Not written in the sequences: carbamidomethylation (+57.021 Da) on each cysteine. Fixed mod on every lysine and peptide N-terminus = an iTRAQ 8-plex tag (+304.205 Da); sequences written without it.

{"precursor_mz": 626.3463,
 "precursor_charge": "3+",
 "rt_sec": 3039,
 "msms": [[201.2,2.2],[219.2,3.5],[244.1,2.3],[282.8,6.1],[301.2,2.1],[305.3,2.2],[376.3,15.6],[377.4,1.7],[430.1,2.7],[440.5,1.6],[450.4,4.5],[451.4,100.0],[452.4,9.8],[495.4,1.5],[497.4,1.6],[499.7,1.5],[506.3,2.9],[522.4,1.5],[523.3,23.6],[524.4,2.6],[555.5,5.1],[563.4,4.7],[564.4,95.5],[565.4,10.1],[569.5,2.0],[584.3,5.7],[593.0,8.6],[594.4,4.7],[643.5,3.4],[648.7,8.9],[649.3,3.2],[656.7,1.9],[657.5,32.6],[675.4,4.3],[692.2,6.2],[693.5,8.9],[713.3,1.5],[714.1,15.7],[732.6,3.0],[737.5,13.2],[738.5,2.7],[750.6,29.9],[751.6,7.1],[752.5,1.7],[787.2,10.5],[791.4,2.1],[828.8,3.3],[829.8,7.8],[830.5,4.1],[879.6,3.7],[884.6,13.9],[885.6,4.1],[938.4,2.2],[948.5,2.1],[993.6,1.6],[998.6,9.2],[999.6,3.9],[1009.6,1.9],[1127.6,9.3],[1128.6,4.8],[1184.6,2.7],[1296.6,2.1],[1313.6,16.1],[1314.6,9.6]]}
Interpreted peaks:
y1 +K	451.4
y2 +I	564.4
y2(2+)	282.8
y3 +E	693.5
y4 +G	750.6
y5 +E	879.6
y6 +N	993.6
b1 +A	376.3
b2 +F	523.3
b4 +VD	737.5
b5 +F	884.6
b6 +N	998.6
b7 +E	1127.6
b8 +G	1184.6
b8(2+)	593.0
b9 +E	1313.6
b9(2+)	657.5
b10(2+) +I	714.1
y3-H2O	675.4
y4-H2O	732.6
b7-H2O(2+)	555.5
a3	594.4
b1 13C	377.4
y1 13C	452.4
b2 13C	524.4
y2 13C	565.4
b4 13C	738.5
b5 13C	885.6
b6 13C	999.6
b7 13C	1128.6
b9 13C	1314.6
Matches: {"AFVDFNEGEIK": "near certain"}
Modified residues: only the fixed ones
Elemental formula: C72[13C]14H133N19[15N]2O25
Calculated monoisotopic mass: 1876.0192 Da
Intensity explained: 81%
Backbone bonds with an ion: 9 of 10
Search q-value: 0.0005
Neutral mass: 1876.017 Da

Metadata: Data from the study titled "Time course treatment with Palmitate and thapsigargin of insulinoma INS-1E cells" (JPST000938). Sample from Rattus rattus. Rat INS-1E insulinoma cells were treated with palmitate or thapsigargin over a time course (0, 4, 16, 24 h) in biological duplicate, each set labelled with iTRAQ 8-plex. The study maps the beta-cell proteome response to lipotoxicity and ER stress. Sample conditions: material: INS-1E insulinoma cells; strain: INS-1E. Digestion of the proteins employed trypsin. Instrument = LTQ Orbitrap Velos; fragmentation = CID. Fragments were measured at unit resolution, so match them within 0.5 m/z.